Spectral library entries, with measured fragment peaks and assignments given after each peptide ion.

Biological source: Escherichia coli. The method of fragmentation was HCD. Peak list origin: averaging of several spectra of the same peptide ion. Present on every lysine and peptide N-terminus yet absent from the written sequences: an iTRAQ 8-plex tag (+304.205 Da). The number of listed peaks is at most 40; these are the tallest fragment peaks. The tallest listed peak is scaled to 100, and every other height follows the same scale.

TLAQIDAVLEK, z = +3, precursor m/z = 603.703
101.072   29% immonium Q; 139.087   11%; 143.100   11%; 145.100   13%; 147.109   14%; 149.117   13%; 166.102   17%; 181.098   13%; 199.145   32%; 200.104   21% int. AQ
201.184   40%; 203.184   16%; 205.191   20%; 215.140   13%; 219.194   42%; 221.195   15%; 223.201   20%; 229.119   31% int. ID; 229.154   18%; 295.694   29%
305.210   20% cleaved tag; 357.178   13% int. QID; 359.724   17%; 388.247   17% y4-NH3^2; 406.258   33% b1; 416.265   13%; 451.317   89% y1; 501.333   11% b2-H2O; 519.344   65% b2; 562.346   20% y2-H2O
580.360   71% y2; 590.381   68% b3; 693.445   64% y3; 718.440   100% b4; 778.402   19%; 792.513   14% y4; 831.522   10% b5; 946.552   46% b6; 1017.589   48% b7; 1116.655   11% b8
Conf.: 99%

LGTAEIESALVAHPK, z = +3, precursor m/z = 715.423
102.056   11% immonium E; 110.072   89% immonium H; 136.076   12%; 143.101   14%; 145.100   16%; 147.109   12%; 157.098   10%; 163.099   15%; 163.112   11%; 166.102   29%
175.120   16%; 201.184   38%; 203.185   12%; 205.191   13%; 219.194   33%; 223.202   12%; 255.088   11%; 257.094   11%; 259.094   16%; 299.135   15%
301.160   20%; 305.211   18% cleaved tag; 412.220   10%; 418.296   27% b1; 445.270   11%; 451.317   31% y1; 533.323   15%; 544.304   12%; 548.370   100% y2; 579.818   10%
685.428   11% y3; 756.464   12% y4; 768.476   11%; 776.446   34% b5; 889.527   12% b6; 897.513   13%; 1125.628   15%; 1126.650   11%; 1176.640   14% b9; 1289.729   10% b10
Conf.: 99%